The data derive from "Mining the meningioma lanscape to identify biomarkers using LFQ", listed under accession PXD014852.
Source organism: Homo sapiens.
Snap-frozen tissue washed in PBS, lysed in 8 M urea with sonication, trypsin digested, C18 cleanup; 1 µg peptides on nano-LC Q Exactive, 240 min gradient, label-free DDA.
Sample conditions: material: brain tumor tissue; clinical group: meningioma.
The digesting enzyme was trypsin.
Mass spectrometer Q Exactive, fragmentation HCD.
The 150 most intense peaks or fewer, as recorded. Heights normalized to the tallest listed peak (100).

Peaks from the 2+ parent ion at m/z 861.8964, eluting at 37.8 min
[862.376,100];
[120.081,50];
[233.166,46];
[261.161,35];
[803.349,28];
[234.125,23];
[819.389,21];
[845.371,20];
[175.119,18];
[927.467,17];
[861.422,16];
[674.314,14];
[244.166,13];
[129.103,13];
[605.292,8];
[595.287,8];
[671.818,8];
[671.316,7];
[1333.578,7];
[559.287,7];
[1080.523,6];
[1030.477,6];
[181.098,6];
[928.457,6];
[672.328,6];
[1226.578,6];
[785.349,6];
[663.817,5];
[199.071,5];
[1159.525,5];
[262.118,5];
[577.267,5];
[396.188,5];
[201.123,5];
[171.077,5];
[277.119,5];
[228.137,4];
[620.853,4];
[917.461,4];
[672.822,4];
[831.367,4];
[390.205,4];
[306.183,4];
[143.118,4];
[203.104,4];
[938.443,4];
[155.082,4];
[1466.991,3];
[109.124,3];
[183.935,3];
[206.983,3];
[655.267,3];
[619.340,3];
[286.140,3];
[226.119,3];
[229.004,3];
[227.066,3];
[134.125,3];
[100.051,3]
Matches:
  LFESSENIEDSNNPK	firm
Elemental formula: C72H111N19O30
Calculated mass: 1721.7744 Da
Intensity explained: 39%
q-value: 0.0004
From protein: Protein EVI2B (EVI2B, P34910)
Position in protein: 291-305
Taxon: Homo sapiens
Measured neutral mass: 1721.778 Da
Identified fragments: 120.081 = immonium F; 233.166 = a2; 261.161 = b2; 803.349 = y7; 674.314 = y6; 244.166 = y2; 129.103 = y1-H2O; 1333.578 = y12; 559.287 = y5; 1030.477 = y9; 785.349 = y7-H2O; 1159.525 = y10; 277.119 = int. FE; 228.137 = int. NI; 390.205 = b3